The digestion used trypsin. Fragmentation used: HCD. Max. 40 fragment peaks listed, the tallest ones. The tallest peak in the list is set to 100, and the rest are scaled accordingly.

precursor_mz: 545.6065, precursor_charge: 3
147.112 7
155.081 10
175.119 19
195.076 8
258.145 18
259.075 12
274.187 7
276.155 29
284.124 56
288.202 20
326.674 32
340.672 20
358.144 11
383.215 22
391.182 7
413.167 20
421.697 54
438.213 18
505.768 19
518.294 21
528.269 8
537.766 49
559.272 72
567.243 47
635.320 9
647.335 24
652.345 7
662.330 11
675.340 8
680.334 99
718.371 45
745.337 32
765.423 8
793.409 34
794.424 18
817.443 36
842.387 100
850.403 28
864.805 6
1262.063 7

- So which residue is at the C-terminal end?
  Lysine [K].

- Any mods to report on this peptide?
  No reportable modification.

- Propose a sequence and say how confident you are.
  HKGDELIPGEPADEK (very strong)

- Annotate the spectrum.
  m/z 147.112: y1
m/z 276.155: y2
m/z 391.182: y3
m/z 559.272: y5
m/z 745.337: y7
m/z 842.387: y8
m/z 421.697: y8++
m/z 438.213: b4
m/z 680.334: b6
m/z 340.672: b6++
m/z 793.409: b7
m/z 258.145: y2-H2O
m/z 662.330: b6-H2O
m/z 652.345: a6
m/z 765.423: a7
m/z 155.081: int PG
m/z 284.124: int PGE
m/z 413.167: int EPAD
m/z 567.243: int PGEPAD

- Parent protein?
  3-methyl-2-oxobutanoate dehydrogenase (2-methylpropanoyl-transferring) (B9G79_13730, A0A1Z3NAU4, Bdellovibrio bacteriovorus), residues 171 to 185; it is shared, with other genes numbering 1.